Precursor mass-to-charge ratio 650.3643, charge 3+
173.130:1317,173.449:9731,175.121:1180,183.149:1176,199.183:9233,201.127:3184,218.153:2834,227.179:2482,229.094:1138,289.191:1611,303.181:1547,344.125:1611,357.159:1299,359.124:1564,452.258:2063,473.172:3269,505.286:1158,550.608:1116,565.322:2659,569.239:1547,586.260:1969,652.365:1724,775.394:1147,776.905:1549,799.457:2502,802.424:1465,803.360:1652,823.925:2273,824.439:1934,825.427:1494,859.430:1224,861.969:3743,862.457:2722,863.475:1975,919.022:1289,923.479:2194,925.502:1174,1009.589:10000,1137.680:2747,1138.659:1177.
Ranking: {"ILNNDEIKPIFSIYAAK": 0.90}
PTMs: none
Calculated mass: 1948.0670 Da
Neutral mass: 1948.071 Da
Order not fixed by the main ion series: N3-I7, P9-I10, S12-I13, A16-K17
Marked peaks: 218.153: y2 | 289.191: y3 | 452.258: y4 | 652.365: y6 | 799.457: y7 | 1009.589: y9 | 1137.680: y10 | 861.969: y15²⁺ | 227.179: b2 | 201.127: y2-NH3 | 199.183: a2 | 344.125: internal NND | 359.124: internal NDE | 473.172: internal NNDE

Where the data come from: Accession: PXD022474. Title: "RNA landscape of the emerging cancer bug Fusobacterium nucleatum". The analysed material came from Fusobacterium nucleatum subsp. nucleatum ATCC 23726. Experimental condition: strain: ATCC 23726. For digestion, trypsin was used. Note that the data were acquired on Orbitrap Fusion with HCD fragmentation.